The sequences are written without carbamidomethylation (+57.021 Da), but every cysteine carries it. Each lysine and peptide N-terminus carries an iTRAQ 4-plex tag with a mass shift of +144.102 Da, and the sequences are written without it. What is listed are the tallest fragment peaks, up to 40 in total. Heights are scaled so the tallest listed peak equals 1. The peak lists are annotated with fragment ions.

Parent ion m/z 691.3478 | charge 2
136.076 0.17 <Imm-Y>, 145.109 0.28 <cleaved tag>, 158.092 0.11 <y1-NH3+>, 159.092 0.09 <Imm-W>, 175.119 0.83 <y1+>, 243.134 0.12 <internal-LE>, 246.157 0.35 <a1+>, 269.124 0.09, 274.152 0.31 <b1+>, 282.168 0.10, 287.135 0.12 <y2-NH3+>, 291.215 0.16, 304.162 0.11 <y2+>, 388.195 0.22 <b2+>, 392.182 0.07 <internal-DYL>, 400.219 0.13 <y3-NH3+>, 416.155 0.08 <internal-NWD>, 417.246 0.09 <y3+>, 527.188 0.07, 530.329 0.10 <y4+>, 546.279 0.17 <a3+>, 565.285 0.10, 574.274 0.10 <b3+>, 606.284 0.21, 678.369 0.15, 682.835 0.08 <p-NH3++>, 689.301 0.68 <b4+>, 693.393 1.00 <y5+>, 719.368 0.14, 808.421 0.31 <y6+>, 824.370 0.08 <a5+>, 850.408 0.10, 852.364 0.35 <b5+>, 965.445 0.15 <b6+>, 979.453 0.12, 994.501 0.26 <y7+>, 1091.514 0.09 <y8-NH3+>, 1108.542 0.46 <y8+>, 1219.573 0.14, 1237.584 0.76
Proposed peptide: ENWDYLLER (prob. 0.99)
Mods: only the fixed ones
Precursor mass error: +1.1 ppm
Explained intensity: 76%
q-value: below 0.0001
Species: Mus musculus
Residues the ladder does not order: none

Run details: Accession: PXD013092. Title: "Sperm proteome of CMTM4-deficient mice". Organism: Mus musculus. Sample conditions: material: sperm; itraq mix: Cmtm4 knockout and wild type. Enzyme used for proteolysis: trypsin. The instrument was Q Exactive.